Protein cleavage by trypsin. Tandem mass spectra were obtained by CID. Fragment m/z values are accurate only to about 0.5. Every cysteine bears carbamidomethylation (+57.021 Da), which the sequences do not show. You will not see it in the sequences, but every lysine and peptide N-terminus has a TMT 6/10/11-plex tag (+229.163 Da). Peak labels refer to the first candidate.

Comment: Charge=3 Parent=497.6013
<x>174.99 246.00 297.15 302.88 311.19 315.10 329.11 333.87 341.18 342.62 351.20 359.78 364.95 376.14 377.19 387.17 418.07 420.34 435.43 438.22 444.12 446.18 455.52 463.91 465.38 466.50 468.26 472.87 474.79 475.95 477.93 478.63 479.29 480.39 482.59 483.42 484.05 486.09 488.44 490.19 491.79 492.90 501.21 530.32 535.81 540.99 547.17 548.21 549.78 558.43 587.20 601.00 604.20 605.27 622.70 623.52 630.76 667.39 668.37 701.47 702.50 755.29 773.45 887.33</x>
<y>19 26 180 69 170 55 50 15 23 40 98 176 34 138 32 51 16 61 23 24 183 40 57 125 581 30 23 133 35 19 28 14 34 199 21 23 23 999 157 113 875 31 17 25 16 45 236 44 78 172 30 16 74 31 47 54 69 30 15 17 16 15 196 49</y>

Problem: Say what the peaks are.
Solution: 359.78 = y(4)(2+); 376.14 = y(1); 377.19 = y(1) M+1; 387.17 = b(5)(2+); 444.12 = b(6)(2+); 472.87 = y(6)(2+); 490.19 = y(2); 491.79 = p-H2O(3+); 547.17 = b(3); 548.21 = b(3) M+1; 558.43 = b(8)(2+); 587.20 = y(3)-NH3; 604.20 = y(3); 605.27 = y(3) M+1; 887.33 = b(6)

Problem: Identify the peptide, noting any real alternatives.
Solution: TSEPENNNK
Confidence in the match: very high, 98%